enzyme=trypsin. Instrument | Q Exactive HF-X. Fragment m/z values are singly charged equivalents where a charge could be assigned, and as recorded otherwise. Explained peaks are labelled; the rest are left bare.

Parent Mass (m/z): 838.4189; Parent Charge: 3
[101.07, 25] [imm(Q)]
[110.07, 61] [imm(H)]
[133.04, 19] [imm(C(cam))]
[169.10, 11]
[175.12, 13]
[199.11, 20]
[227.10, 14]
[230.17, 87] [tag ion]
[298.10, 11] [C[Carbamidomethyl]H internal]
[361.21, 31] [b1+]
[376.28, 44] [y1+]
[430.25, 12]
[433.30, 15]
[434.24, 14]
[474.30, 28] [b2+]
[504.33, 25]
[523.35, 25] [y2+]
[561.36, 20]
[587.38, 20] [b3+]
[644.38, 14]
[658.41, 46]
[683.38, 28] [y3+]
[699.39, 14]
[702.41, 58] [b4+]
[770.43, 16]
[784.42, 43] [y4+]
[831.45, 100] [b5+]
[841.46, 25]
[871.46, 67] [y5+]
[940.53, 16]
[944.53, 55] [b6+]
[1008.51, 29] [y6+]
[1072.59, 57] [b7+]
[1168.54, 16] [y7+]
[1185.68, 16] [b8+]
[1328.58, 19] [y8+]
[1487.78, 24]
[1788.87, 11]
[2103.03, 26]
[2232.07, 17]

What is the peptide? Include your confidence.
  [TMT6plex]-MILDELQIC[Carbamidomethyl]C[Carbamidomethyl]HSTC[Carbamidomethyl]FK[TMT6plex] 0.99